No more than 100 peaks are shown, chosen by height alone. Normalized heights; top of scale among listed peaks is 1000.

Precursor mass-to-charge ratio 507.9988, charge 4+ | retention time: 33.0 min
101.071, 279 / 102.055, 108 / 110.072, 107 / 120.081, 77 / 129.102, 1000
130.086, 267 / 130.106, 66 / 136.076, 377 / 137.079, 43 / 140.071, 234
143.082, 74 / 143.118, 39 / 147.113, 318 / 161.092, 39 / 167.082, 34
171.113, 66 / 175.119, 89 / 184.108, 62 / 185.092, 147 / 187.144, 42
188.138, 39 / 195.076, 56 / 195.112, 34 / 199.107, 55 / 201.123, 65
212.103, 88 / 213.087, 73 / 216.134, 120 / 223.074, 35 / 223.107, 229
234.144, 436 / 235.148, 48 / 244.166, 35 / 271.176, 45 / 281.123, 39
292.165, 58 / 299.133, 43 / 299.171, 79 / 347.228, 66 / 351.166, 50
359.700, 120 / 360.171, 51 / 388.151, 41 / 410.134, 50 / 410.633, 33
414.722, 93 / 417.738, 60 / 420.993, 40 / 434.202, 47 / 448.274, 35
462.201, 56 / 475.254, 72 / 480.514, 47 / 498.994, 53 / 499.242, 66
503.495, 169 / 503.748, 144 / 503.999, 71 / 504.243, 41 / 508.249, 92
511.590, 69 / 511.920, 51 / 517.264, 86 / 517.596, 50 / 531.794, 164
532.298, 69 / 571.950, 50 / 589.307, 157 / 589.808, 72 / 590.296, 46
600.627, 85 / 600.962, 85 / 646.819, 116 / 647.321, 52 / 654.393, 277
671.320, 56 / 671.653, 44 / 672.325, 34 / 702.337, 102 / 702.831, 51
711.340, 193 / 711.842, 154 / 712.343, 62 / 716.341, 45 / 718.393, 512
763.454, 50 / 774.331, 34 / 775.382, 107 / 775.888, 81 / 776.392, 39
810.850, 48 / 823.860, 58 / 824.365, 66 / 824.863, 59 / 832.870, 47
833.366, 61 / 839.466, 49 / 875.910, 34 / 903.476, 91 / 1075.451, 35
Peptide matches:
- QTSYKEDDLDRETTISK [99%]
Modified residues: none
Chemical formula: C84H137N23O35
Precursor error: +0.7 ppm
Matched intensity: 59%
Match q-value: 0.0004
Protein's organism: Drosophila melanogaster
Ions assigned: [(147.11, "y1 +K"), (234.14, "y2 +S"), (347.23, "y3 +I"), (448.27, "y4 +T"), (417.74, "y7++ +RET"), (475.25, "y8++ +D"), (531.79, "y9++ +L"), (589.31, "y10++ +D"), (646.82, "y11++ +D"), (711.34, "y12++ +E"), (775.38, "y13++ +K"), (517.26, "y13+++"), (600.63, "y15+++ +SY"), (129.10, "y1-H2O"), (130.09, "y1-NH3"), (216.13, "y2-H2O"), (702.34, "y12-H2O++"), (212.10, "b2-H2O"), (213.09, "b2-NH3"), (299.13, "b3-H2O"), (462.20, "b4-H2O"), (590.30, "b5-H2O"), (360.17, "b6-H2O++"), (832.87, "b14-H2O++"), (833.37, "b14-NH3++"), (101.07, "a1"), (503.50, "parent-H2O++++"), (201.12, "int(IS)"), (292.17, "int(YK)"), (102.06, "imm(E)"), (136.08, "imm(Y)"), (130.11, "y1-H2O iso1"), (137.08, "imm(Y) iso1"), (235.15, "y2 iso1"), (503.75, "parent-H2O++++ iso1"), (504.00, "parent-H2O++++ iso2"), (517.60, "y13+++ iso1"), (532.30, "y9++ iso1"), (589.81, "y10++ iso1"), (600.96, "y15+++ iso1"), (647.32, "y11++ iso1"), (711.84, "y12++ iso1"), (712.34, "y12++ iso2"), (775.89, "y13++ iso1"), (776.39, "y13++ iso2")]

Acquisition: This sample is of Drosophila melanogaster origin. Proteins were proteolysed with trypsin. Instrument: Q Exactive (fragmentation by HCD).